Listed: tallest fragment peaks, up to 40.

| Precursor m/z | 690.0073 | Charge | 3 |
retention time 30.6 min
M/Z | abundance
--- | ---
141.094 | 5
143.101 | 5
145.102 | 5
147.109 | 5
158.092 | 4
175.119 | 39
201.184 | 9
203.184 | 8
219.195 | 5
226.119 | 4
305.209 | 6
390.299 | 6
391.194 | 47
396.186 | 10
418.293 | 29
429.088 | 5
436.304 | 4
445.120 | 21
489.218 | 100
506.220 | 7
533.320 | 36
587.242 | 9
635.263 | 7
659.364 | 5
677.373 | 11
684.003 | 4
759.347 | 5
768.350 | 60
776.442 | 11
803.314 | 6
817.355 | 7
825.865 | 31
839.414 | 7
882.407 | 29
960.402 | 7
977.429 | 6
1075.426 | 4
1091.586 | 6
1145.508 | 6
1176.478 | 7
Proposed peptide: [iTRAQ8plex]-LN[Deamidated]GSVVTDGEREDSER (very high)
Mass error: -1.1 ppm | Explained intensity: 78% | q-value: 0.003 | Protein match: Tubulin-specific chaperone cofactor E-like protein (Tbcel, Q5PQJ7) | Residues: 287-302
Fragment assignments: 158.092 -> y(1)-NH3; 175.119 -> y(1); 305.209 -> intact tag; 390.299 -> a(1); 391.194 -> y(3); 396.186 -> y(6)(2+); 418.293 -> b(1); 489.218 -> y(8)(2+); 506.220 -> y(4); 533.320 -> b(2); 635.263 -> y(5); 659.364 -> b(4)-H2O; 677.373 -> b(4); 684.003 -> prec-H2O(3+); 759.347 -> y(14)-H2O(2+); 768.350 -> y(14)(2+); 776.442 -> b(5); 817.355 -> y(15)-NH3(2+); 825.865 -> y(15)(2+); 839.414 -> b(13)(2+); 960.402 -> y(8)-NH3; 977.429 -> y(8); 1075.426 -> y(9)-NH3; 1091.586 -> b(8); 1176.478 -> y(10)-NH3

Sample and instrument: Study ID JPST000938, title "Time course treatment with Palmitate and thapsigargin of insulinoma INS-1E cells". Organism(s): Rattus rattus. The sample: material: INS-1E insulinoma cells; strain: INS-1E. Enzyme: trypsin. The mass spectrometer used was LTQ Orbitrap Velos, with HCD as the fragmentation method.